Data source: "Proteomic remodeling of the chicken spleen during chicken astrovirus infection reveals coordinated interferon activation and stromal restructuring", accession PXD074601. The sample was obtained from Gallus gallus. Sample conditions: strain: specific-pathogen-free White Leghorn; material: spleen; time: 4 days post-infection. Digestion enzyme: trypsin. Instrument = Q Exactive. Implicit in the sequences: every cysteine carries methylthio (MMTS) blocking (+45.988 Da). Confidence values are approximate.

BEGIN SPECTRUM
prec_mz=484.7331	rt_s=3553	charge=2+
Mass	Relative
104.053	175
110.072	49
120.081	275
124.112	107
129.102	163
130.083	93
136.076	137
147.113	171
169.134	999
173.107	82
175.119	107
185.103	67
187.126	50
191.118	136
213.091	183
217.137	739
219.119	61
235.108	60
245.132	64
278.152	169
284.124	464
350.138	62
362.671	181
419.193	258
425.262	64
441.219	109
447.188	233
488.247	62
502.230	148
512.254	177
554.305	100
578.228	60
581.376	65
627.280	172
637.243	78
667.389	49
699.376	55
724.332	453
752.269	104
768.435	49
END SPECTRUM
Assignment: IMPDAYMK
Assignment confidence: near certain
Formula: C43H69N9O12S2; Error: +1.0 ppm; Intensity explained: 52%; Measured neutral mass: 967.452 Da
Ions assigned:
147.113	y_1
278.152	y_2
441.219	y_3
512.254	y_4
627.280	y_5
724.332	y_6
362.671	y_6^2
245.132	b_2
129.102	y_1-18
217.137	a_2
235.108	int. AY
284.124	int. PDA
447.188	int. PDAY
578.228	int. PDAYM
104.053	imm M
136.076	imm Y